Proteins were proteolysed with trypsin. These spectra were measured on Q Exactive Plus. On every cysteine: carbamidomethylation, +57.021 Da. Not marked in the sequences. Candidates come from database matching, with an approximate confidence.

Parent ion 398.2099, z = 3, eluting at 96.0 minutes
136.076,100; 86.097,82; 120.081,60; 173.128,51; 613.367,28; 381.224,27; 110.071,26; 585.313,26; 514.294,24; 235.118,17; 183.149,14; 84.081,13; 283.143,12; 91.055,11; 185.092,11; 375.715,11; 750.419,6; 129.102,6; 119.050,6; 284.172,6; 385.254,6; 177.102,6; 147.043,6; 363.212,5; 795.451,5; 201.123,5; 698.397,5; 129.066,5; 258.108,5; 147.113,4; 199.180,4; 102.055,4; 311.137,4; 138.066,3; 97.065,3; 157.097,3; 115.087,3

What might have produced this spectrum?
YFSPIGFPHK
Confidence: 0.99

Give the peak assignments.
147.11 is y(1)+ | 284.17 is y(2)+ | 381.22 is y(3)+ | 585.31 is y(5)+ | 698.40 is y(6)+ | 795.45 is y(7)+ | 311.14 is b(2)+ | 129.10 is y(1)-H2O+ | 363.21 is y(3)-H2O+ | 283.14 is a(2)+ | 157.10 is int SP-CO | 185.09 is int SP | 235.12 is int PH | 84.08 is imm K-NH3 | 86.10 is imm L/I | 110.07 is imm H | 120.08 is imm F | 136.08 is imm Y

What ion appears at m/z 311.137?
The signal at m/z 311.137 is annotated b(2)+: the first 2 residues (YF), charge 1+.

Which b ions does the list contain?
b2.

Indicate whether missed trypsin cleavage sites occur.
Zero missed sites.